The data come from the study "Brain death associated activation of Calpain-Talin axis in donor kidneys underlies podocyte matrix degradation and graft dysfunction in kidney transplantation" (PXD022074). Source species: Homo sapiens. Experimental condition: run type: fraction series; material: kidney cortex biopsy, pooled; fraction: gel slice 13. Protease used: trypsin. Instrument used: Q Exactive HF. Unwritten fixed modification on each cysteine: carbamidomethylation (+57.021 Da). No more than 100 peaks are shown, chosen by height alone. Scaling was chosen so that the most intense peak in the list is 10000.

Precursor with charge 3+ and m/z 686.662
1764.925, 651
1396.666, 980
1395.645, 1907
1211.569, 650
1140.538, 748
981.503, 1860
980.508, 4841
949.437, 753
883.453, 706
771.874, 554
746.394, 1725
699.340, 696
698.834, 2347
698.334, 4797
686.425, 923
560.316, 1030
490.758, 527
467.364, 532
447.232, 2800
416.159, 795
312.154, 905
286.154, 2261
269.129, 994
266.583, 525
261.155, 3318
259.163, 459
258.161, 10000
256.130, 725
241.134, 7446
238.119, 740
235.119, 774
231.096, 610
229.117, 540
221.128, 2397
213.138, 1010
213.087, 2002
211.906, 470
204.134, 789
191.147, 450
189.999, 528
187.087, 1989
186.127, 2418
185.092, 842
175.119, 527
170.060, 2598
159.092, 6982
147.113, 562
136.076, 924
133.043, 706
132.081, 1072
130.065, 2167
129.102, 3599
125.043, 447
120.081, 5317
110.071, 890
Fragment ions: 147.113 (y(1) +K), 204.134 (y(2) +G), 261.155 (y(3) +G), 447.232 (y(4) +W), 560.316 (y(5) +L), 746.394 (y(6) +W), 883.453 (y(7) +H), 980.508 (y(8) +P), 490.758 (y(8)++), 1140.538 (y(9) +C), 1211.569 (y(10) +A), 1395.645 (y(12) +PS), 698.334 (y(12)++), 771.874 (y(13)++ +F), 286.154 (b(2) +WV), 129.102 (y(1)-H2O), 258.161 (a(2)), 185.092 (int PS), 213.087 (int ET-H2O), 229.117 (int VE), 231.096 (int ET), 235.119 (int PH), 238.119 (int PSA-H2O), 256.130 (int PSA), 416.159 (int PSAC), 110.071 (imm H), 120.081 (imm F), 133.043 (imm C(cam)), 159.092 (imm W), 259.163 (a(2) iso1), 698.834 (y(12)++ iso1), 699.340 (y(12)++ iso2), 981.503 (y(8) iso1)
Sequences that fit:
1) WVETFPSACPHWLWGGK, 99%
Formula: C99H132N24O23S; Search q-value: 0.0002; Protein: Cytochrome P450 4A11 (CYP4A11, Q02928); Residues: 78-94; Stretches of unproven order: W1-V2, E3-T4, P6-S7